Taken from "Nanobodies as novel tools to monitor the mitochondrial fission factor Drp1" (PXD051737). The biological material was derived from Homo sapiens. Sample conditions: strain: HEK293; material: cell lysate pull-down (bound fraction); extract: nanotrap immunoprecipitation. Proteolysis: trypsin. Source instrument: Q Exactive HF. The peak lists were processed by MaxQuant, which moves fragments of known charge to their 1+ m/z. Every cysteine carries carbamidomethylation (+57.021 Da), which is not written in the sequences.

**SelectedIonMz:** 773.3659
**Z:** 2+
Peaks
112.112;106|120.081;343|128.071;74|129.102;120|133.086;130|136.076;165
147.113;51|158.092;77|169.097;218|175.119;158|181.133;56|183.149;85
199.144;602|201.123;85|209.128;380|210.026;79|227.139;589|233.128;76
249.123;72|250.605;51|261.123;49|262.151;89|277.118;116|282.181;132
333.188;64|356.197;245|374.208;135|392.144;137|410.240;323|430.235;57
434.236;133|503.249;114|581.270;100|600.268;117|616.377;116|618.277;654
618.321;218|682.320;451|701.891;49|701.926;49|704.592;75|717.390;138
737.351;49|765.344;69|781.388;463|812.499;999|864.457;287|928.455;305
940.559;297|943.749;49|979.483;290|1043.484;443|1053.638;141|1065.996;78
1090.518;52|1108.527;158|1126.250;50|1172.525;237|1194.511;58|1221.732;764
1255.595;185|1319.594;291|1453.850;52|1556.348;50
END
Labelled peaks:
112.112: a1
120.081: F immonium
158.092: y1-NH3
175.119: y1
199.144: a2
201.123: VT internal
209.128: b2-H2O
227.139: b2
249.123: FE-CO internal
262.151: y2
277.118: FE internal
333.188: y3
356.197: b3-H2O
374.208: b3
392.144: FED internal
434.236: y4
503.249: b4
581.270: y5
600.268: b5-H2O
618.277: b5
618.321: y6-CH4SO
682.320: y6
717.390: y7-CH4SO
737.351: a6
765.344: b6
781.388: y7
864.457: y8-CH4SO
928.455: y8
979.483: y9-CH4SO
1043.484: y9
1108.527: y10-CH4SO
1172.525: y10
1255.595: y11-CH4SO
1319.594: y11
Candidates, best first:
1) (+26.02)-LSFEDFVTM(+15.99)TASR	strong
Modifications: an acetaldehyde adduct on the N-terminus and oxidation on M9; Calculated mass: 1544.7181 Da; Precursor error: -0.5 ppm; Species: Homo sapiens